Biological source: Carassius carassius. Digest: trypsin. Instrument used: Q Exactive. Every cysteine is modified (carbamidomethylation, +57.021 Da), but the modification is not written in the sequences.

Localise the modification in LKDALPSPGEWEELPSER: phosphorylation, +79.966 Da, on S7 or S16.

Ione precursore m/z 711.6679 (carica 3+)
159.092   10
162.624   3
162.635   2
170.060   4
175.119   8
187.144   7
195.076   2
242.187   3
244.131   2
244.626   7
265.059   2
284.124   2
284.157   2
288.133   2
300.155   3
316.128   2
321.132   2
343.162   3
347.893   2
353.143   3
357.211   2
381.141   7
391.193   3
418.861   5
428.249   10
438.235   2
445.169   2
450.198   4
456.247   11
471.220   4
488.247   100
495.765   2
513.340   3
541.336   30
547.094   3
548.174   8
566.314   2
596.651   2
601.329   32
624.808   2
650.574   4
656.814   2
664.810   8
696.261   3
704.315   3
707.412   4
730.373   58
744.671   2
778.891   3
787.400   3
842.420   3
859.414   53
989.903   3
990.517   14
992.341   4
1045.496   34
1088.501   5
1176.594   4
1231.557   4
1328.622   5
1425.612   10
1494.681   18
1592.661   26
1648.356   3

The peptide is LKDALPS[Phospho]PGEWEELPSER, with the modification on S7. y4 at 488.247, y6 at 730.373 and y7 at 859.414 will fit S7 but will not fit S16.

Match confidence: confident
Peaks accounted for:
ion	m/z
imm(W)	159.09
y1	175.12
b2	242.19
int(KD)	244.13
y4++	244.63
int(PS[Phospho])	265.06
int(PGE)	284.12
int(EW-CO)	288.13
int(DAL)	300.16
int(EW)	316.13
b3	357.21
y3	391.19
b4	428.25
int(EWE)	445.17
y4-NH3	471.22
y4	488.25
b10-H3PO4++	495.77
a5	513.34
b5	541.34
int(PS[Phospho]PGE)	548.17
y5	601.33
y11++	664.81
b7-H3PO4	707.41
y6	730.37
y7	859.41
b10-H3PO4	990.52
y8	1045.50
b10	1088.50
b11-H3PO4	1176.59
y10	1231.56
y11	1328.62
y13-H3PO4	1494.68
y13	1592.66